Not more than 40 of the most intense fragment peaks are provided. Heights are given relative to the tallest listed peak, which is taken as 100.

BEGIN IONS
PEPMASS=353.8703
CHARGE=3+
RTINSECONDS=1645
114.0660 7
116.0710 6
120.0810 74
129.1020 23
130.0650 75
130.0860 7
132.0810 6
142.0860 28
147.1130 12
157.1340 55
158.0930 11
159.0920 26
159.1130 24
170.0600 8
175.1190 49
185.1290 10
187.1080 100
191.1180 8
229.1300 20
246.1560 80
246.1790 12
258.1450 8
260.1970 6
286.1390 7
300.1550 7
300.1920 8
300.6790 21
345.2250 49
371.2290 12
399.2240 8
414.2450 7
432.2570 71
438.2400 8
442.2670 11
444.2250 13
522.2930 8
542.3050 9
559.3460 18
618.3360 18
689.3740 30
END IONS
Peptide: ALK(cm)AWSVAR (more likely than not)
Neutral mass: 1058.589 Da
Peaks accounted for:
y1 175.1190
y2 246.1560
y3 345.2250
y4 432.2570
y5 618.3360
y6 689.3740
y7^2+ 438.2400
b2 185.1290
b3 371.2290
b4 442.2670
y1-NH3 158.0930
y2-NH3 229.1300
y4-H2O 414.2450
a2 157.1340
internal SV-CO 159.1130
internal SV 187.1080
internal K(cm)A 258.1450
internal LK(cm) 300.1920
internal K(cm)AW 444.2250
immonium W 159.0920

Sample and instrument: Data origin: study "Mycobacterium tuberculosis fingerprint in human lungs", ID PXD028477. The study covers Homo sapiens and Mycobacterium tuberculosis H37Rv. Peptides were generated by digestion with trypsin. Data were collected on Q Exactive HF-X.